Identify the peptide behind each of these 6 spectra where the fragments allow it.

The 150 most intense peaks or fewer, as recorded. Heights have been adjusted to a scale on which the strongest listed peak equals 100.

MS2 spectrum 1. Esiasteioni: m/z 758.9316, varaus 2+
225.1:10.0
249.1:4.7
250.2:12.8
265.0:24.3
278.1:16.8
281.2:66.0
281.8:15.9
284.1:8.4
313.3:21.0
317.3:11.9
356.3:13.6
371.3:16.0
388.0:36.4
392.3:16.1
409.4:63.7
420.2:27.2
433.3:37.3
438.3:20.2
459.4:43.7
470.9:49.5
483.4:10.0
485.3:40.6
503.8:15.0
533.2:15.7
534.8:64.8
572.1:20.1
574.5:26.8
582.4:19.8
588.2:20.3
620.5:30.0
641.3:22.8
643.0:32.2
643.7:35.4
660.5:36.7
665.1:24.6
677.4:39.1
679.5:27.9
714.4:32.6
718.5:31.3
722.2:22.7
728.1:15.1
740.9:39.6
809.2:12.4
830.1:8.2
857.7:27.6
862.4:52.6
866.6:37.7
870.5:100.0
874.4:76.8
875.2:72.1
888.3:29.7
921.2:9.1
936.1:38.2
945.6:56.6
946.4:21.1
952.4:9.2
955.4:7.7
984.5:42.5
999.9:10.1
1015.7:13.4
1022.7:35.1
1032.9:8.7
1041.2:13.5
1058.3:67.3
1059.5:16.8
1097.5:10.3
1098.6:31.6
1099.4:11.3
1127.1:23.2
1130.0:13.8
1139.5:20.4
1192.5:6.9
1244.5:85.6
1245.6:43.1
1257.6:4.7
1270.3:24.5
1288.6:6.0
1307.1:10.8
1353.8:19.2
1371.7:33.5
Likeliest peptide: (+26.02)-M(+15.99)VFINNIALAQIK
Confidence: 0.85
What each peak is: 388.0 (y3+), 392.3 (a3+), 420.2 (b3+), 459.4 (y4+), 533.2 (b4+), 870.5 (y8+), 874.4 (b7+), 945.6 (b8+), 984.5 (y9+), 1097.5 (y10+), 1244.5 (y11+), 1245.6 (y11+ isotope), 1257.6 (b11+), 1353.8 (b12-NH3+)

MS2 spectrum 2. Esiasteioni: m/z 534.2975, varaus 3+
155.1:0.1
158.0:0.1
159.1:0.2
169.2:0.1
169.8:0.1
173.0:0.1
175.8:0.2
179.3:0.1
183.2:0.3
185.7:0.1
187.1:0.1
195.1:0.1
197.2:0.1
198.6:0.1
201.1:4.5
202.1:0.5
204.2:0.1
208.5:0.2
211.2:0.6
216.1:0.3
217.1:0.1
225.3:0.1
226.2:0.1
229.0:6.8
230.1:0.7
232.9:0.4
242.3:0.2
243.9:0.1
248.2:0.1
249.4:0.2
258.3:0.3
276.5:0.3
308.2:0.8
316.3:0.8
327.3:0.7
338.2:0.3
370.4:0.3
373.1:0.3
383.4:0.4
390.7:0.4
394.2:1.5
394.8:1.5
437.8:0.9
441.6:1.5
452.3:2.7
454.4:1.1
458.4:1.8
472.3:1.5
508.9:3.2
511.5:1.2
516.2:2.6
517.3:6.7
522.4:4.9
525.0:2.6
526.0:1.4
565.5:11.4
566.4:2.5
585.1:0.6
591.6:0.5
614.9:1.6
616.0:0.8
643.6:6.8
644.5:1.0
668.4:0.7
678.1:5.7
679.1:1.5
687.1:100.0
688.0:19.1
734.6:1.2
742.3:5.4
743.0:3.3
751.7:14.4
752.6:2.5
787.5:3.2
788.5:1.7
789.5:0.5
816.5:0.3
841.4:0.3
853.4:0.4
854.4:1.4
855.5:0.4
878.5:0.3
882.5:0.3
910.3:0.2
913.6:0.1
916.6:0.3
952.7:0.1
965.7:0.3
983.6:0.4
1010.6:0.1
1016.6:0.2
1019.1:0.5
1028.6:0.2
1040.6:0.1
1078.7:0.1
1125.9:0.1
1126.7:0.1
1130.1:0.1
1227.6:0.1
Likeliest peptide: VESGVLTKPVE(+14.02)AETK
Confidence: 0.45
Also possible: VESGVLTKPVEAE(+14.02)TK (prob. 0.45)
Localization is not certain.
What each peak is for the leading candidate: 201.1 (a2+), 229.0 (b2+), 508.9 (y9++), 565.5 (y10++), 643.6 (y12++), 687.1 (y13++), 751.7 (y14++), 787.5 (y7+), 788.5 (y7+ isotope)

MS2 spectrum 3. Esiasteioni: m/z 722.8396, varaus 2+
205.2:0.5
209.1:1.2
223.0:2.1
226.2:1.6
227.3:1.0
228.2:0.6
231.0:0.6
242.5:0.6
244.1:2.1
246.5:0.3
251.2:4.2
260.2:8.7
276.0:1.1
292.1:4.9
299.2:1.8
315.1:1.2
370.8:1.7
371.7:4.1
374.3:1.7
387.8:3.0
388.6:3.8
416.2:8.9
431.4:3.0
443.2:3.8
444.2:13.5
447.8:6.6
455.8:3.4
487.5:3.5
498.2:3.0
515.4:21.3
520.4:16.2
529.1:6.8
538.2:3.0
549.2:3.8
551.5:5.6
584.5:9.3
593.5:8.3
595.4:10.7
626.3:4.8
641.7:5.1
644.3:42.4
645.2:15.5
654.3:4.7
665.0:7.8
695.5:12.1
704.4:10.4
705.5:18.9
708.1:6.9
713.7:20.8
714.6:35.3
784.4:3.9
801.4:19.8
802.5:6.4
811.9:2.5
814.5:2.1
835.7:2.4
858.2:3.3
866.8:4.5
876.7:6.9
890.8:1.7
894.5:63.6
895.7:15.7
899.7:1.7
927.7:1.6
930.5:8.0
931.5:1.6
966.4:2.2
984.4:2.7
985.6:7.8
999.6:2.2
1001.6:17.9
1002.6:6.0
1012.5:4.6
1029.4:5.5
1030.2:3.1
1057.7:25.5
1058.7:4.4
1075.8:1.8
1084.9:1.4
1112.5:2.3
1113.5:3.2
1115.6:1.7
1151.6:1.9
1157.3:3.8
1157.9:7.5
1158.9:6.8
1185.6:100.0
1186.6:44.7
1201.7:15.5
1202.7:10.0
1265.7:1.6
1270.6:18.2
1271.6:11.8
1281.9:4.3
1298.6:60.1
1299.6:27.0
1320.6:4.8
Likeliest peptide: SRAEAESM(+31.99)YQIK
Confidence: 0.90
What each peak is: 244.1 (b2+), 260.2 (y2+), 416.2 (a4+), 444.2 (b4+), 487.5 (a5+), 498.2 (b5-NH3+), 515.4 (b5+), 551.5 (y4+), 593.5 (b10++), 626.3 (b6-H2O+), 644.3 (b6+), 645.2 (b6+ isotope), 784.4 (y6-NH3+), 801.4 (y6+), 802.5 (y6+ isotope), 894.5 (b8+), 895.7 (b8+ isotope), 930.5 (y7+), 931.5 (y7+ isotope), 1001.6 (y8+), 1002.6 (y8+ isotope), 1057.7 (b9+), 1058.7 (b9+ isotope), 1112.5 (y9-H2O+), 1113.5 (y9-NH3+), 1185.6 (b10+), 1186.6 (b10+ isotope), 1201.7 (y10+), 1202.7 (y10+ isotope), 1270.6 (a11+), 1298.6 (b11+), 1299.6 (b11+ isotope)

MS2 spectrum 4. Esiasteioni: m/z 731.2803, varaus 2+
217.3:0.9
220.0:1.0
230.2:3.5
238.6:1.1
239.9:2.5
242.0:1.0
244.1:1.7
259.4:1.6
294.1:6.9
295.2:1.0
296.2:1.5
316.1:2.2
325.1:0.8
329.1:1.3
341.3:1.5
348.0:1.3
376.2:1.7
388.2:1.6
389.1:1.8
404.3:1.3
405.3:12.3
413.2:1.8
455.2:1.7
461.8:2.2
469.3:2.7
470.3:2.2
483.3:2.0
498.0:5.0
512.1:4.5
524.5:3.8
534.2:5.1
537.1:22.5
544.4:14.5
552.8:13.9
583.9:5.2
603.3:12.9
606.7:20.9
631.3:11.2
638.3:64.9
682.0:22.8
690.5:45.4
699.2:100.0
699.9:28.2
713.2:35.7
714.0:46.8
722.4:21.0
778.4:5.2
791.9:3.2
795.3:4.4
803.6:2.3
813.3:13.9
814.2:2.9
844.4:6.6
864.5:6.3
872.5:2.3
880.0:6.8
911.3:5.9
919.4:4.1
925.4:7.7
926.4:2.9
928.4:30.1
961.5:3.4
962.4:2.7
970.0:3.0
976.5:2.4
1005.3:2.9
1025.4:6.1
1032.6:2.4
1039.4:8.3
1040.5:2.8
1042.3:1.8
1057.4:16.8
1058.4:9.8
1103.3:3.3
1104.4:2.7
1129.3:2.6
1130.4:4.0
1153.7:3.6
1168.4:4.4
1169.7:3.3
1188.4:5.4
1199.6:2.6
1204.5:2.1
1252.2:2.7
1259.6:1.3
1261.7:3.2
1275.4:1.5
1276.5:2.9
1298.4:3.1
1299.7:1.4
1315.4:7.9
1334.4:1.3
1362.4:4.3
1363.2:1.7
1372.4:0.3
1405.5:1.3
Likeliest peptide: VSAM(+15.99)EDEMNEM(+31.99)K
Confidence: 0.75
Also possible: VSAM(+15.99)EDEM(+31.99)NEMK (prob. 0.10)
Localization is not certain.
What each peak is for the leading candidate: 230.2 (a3+), 405.3 (b4+), 534.2 (b5+), 631.3 (b6-H2O+), 638.3 (y10++), 682.0 (y11++), 722.4 (p-H2O++), 778.4 (b7+), 795.3 (y6-H2O+), 813.3 (y6+), 814.2 (y6+ isotope), 911.3 (y7-NH3+), 928.4 (y7+), 1005.3 (b9-H2O+), 1039.4 (y8-H2O+), 1057.4 (y8+), 1058.4 (y8+ isotope), 1204.5 (y9+), 1298.4 (b11-NH3+), 1315.4 (b11+)

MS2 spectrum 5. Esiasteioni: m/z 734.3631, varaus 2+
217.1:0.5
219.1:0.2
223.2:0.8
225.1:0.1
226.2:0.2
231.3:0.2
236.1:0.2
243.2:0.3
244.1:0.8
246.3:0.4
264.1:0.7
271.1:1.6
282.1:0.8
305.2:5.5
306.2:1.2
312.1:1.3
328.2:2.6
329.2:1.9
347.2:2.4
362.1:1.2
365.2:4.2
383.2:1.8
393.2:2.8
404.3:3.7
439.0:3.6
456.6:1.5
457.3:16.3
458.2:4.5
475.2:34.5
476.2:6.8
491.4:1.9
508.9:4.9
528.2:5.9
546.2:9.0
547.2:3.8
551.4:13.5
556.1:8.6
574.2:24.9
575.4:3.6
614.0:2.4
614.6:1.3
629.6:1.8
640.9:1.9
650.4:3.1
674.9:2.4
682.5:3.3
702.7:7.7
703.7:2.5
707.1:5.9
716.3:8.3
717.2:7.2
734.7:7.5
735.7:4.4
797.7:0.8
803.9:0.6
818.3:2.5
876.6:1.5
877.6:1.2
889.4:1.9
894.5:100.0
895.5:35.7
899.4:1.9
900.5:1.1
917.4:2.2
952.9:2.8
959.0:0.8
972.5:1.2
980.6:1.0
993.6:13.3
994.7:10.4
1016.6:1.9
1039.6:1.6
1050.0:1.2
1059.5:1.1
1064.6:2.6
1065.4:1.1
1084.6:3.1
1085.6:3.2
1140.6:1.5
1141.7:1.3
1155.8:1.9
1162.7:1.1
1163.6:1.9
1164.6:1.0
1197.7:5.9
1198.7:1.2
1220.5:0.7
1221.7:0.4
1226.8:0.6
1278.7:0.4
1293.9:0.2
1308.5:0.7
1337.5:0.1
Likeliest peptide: (+26.02)-EDGM(+15.99)VPFVFVGTK
Confidence: 0.80
What each peak is: 305.2 (y3+), 328.2 (b3+), 404.3 (y4+), 457.3 (b4-H2O+), 458.2 (b4-H2O+ isotope), 475.2 (b4+), 476.2 (b4+ isotope), 546.2 (a5+), 551.4 (y5+), 556.1 (b5-H2O+), 574.2 (b5+), 575.4 (b5+ isotope), 650.4 (y6+), 818.3 (b7+), 894.5 (y8+), 895.5 (y8+ isotope), 917.4 (b8+), 993.6 (y9+), 994.7 (y9+ isotope), 1064.6 (b9+), 1197.7 (y11+), 1198.7 (y11+ isotope)

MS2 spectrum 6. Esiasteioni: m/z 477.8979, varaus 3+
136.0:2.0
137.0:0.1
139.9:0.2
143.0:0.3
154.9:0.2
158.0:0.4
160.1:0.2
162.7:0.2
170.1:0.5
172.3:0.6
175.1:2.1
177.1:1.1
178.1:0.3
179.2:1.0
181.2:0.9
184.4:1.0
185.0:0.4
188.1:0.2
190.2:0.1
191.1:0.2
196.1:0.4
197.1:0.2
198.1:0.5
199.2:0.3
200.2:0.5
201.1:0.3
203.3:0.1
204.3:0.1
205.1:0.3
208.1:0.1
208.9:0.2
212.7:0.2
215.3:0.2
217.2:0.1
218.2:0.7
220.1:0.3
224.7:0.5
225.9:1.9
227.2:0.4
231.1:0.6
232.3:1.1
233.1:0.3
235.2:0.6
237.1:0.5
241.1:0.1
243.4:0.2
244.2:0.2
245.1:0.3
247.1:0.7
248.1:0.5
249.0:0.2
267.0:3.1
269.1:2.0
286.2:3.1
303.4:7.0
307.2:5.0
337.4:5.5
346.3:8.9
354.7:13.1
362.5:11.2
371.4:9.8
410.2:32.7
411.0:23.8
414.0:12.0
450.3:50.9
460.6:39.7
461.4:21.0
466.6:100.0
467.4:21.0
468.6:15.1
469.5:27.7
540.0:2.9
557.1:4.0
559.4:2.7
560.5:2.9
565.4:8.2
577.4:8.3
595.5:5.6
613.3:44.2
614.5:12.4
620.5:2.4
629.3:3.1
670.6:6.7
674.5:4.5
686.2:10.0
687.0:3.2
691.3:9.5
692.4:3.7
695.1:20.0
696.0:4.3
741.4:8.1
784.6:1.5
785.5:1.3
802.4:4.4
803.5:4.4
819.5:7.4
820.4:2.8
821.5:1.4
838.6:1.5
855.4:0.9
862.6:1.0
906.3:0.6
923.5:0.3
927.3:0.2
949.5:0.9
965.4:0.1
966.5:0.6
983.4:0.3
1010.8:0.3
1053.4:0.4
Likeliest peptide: (+26.02)-QAHLTNQYM(+15.99)QR
Confidence: 0.70
What each peak is: 175.1 (y1+), 286.2 (y2-NH3+), 303.4 (y2+), 307.2 (y4++), 337.4 (b6-H2O++), 346.3 (b6++ or b3-NH3+), 371.4 (y5++), 410.2 (b7++), 450.3 (y3+), 559.4 (b5-H2O+), 565.4 (b9++), 577.4 (b5+), 613.3 (y4+), 614.5 (y4+ isotope), 620.5 (b10-H2O++), 629.3 (b10++), 674.5 (b6-NH3+), 691.3 (b6+), 692.4 (b6+ isotope), 741.4 (y5+), 802.4 (b7-NH3+), 819.5 (b7+), 820.4 (b7+ isotope)

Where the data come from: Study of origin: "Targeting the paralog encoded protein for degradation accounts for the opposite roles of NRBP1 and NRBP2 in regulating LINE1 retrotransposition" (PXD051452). The sample material stems from Homo sapiens. Proteins were digested with trypsin. Low-resolution MS/MS; allow 0.5 m/z on fragment masses.